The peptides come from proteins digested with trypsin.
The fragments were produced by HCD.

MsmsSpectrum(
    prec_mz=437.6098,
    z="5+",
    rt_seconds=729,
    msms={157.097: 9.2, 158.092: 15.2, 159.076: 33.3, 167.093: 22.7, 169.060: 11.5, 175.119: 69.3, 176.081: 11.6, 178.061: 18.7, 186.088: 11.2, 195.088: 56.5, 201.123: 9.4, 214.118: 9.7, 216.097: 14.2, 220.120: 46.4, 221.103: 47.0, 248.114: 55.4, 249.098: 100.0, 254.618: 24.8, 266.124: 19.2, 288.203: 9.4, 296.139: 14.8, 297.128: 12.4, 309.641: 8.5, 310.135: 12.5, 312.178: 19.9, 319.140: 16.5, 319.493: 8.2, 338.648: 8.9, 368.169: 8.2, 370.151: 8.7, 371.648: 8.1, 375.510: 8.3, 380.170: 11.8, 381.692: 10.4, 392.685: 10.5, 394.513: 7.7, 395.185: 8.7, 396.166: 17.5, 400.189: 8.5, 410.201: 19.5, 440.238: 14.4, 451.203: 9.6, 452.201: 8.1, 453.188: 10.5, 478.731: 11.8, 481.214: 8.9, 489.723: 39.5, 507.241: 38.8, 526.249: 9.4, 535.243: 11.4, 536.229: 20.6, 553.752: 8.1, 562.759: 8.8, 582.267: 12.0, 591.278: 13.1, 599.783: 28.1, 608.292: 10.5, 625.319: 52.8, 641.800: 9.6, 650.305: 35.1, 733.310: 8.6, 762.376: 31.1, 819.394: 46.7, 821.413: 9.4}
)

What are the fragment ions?
175.119 (y1 +R) | 312.178 (y2 +H) | 440.238 (y3 +Q) | 625.319 (y5 +GQ) | 762.376 (y6 +H) | 381.692 (y6++) | 819.394 (y7 +G) | 410.201 (y7++) | 478.731 (y8++ +H) | 319.493 (y8+++) | 507.241 (y9++ +G) | 599.783 (y11++ +GQ) | 400.189 (y11+++) | 650.305 (y12++ +T) | 591.278 (y18+++) | 266.124 (b2 +QH) | 582.267 (b18+++) | 158.092 (y1-NH3) | 608.292 (y5-NH3) | 562.759 (y10-NH3++) | 641.800 (y12-NH3++) | 248.114 (b2-H2O) | 249.098 (b2-NH3) | 395.185 (b3-H2O) | 396.166 (b3-NH3) | 452.201 (b4-H2O) | 453.188 (b4-NH3) | 157.097 (int. GV) | 159.076 (int. GT) | 167.093 (int. GH-CO) | 186.088 (int. GQ) | 195.088 (int. GH) | 201.123 (int. VT) | 214.118 (int. GGV) | 216.097 (int. TGG) | 380.170 (int. GQGH) | 451.203 (int. HGQQ)

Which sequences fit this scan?
QHFGTTGGVTGQGHGHGQQHR (99%)

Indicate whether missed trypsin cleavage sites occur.
None present.

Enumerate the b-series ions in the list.
b2 and b18.

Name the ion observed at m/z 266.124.
m/z 266.124: b2, the first 2 residues (QH), charge 1+.

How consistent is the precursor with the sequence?
Theoretical m/z 437.6096; mass error +0.4 ppm.